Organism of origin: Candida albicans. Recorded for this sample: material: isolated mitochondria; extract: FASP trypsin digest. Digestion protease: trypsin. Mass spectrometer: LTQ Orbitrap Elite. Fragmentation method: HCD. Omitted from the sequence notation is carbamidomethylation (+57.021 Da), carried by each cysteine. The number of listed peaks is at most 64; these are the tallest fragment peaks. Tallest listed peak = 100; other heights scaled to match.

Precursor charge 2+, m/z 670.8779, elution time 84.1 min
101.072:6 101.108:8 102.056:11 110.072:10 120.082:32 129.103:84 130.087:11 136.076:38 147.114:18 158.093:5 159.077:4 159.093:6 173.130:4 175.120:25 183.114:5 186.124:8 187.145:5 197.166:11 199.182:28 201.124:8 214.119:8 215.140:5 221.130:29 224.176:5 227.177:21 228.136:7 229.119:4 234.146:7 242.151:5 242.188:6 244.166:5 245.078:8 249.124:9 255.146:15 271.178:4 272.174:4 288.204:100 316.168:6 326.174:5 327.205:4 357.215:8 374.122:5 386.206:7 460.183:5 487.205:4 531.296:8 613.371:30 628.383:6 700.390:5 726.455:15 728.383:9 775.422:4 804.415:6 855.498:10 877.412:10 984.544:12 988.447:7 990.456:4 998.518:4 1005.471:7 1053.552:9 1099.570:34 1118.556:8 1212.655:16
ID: KLDEELPIDLR (prob. 0.99)
PTMs: none; Molecular formula: C59H101N15O20; Calculated mass: 1339.7347 Da; Error: +4.9 ppm; Bonds covered: 8 of 10; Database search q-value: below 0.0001; Protein match: choline-phosphate cytidylyltransferase (PCT1, Q59SI6); Species: Candida albicans; Stretches of unproven order: P7-D9
Fragment annotation:
101.108: a1
102.056: Imm-E
158.093: y1-NH3
175.120: y1
224.176: b2-H2O
242.188: b2
271.178: y2-NH3
288.204: y2
326.174: internal PID
357.215: b3
374.122: internal DEE
386.206: y3-NH3
487.205: internal LDEE
613.371: y5
700.390: a6
726.455: y6
728.383: b6
855.498: y7
984.544: y8
1053.552: b9
1099.570: y9
1212.655: y10